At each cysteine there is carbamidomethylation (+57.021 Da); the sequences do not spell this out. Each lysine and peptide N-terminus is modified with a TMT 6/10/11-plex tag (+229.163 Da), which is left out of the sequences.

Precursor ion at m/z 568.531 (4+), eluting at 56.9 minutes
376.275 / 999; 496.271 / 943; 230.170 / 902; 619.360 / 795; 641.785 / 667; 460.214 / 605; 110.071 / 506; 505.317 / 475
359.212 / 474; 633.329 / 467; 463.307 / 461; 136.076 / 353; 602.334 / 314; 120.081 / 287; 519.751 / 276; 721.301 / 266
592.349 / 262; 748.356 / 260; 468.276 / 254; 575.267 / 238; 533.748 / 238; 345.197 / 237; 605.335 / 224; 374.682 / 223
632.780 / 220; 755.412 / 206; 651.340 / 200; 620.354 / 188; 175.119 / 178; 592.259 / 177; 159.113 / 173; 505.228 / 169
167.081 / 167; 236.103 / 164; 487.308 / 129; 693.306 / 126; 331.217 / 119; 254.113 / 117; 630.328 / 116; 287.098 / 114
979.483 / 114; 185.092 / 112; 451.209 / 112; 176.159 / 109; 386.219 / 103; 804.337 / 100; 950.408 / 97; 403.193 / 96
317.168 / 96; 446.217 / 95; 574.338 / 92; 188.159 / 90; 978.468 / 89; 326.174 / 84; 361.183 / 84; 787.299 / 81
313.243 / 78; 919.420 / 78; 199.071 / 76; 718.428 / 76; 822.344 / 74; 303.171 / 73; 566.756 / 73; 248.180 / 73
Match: EHHN[Deamidated]GNFTDPSSVNEK (99%)
Modifications: deamidation on N4
Chemical formula: C91[13C]8H149N25[15N]2O34
Backbone bonds with an ion: 12 of 15
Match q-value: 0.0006
Order not shown by the fragments: T8-D9, P10-S12
Identified fragments: 110.071 imm. H, 120.081 imm. F, 167.081 int(PS-H2O), 185.092 int(PS), 230.170 cleaved tag, 287.098 int(N[Deamidated]GN), 317.168 b3 2+, 331.217 a1, 359.212 b1, 374.682 b4 2+, 376.275 y1, 403.193 b5 2+, 451.209 b6-H2O 2+, 460.214 b6 2+, 468.276 a2, 487.308 y2-H2O, 496.271 b2, 505.317 y2, 533.748 b7 2+, 575.267 b8-H2O 2+, 602.334 y3-NH3, 605.335 a3, 619.360 y3, 632.780 b9-H2O 2+, 633.329 b3, 641.785 b9 2+, 718.428 y4, 748.356 b4, 919.420 b6

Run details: In terms of species, the sample is from Homo sapiens. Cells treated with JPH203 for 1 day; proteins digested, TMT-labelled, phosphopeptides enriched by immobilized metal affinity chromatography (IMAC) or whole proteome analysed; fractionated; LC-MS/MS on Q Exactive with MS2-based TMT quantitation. Sample details: strain: KKU-100; material: biliary tract cancer cells; extract: whole proteome. Enzyme: trypsin. Instrument = Q Exactive.